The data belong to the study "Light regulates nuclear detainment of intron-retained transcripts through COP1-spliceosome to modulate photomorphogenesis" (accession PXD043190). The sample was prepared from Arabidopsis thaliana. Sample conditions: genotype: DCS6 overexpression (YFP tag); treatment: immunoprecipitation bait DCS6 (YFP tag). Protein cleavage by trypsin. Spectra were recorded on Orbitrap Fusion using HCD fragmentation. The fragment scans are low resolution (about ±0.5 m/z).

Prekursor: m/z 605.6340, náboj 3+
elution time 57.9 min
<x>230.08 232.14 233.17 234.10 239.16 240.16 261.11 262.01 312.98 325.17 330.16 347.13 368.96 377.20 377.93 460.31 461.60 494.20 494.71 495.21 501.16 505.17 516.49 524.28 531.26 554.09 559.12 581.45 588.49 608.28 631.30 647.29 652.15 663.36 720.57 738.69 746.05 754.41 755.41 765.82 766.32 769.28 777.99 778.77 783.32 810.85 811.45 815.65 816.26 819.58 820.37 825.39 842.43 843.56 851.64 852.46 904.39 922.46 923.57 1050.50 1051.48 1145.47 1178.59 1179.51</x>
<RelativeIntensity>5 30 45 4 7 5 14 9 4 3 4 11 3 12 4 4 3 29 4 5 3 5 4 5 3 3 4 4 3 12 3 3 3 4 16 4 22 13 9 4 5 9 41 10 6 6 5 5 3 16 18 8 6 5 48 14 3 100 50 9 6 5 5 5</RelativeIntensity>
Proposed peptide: IFDNM[Oxidation]QKPAFIFDGR (confidence 99%)
Modifications: oxidation on M5 | Elemental formula: C83H123N21O23S | Mass error: -1.1 ppm | Matched intensity: 62% | Backbone bonds with an ion: 12 of 14 | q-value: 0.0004 | Taxon: Arabidopsis thaliana | Neutral mass: 1813.880 Da
Peak labels: y2 = 232.14; a2 = 233.17; b2 = 261.11; y3 = 347.13; y4 = 494.20; b9^2 = 531.26; y11^2 = 663.36; y12^2 = 720.57; y6 = 754.41; y13-17^2 or y13-18^2 = 769.28; y13^2 = 777.99; y7 = 825.39; y14^2 = 851.64; y8-18 = 904.39; y8 = 922.46; y8 13C = 923.57; y9 = 1050.50; y9 13C = 1051.48; y10 = 1178.59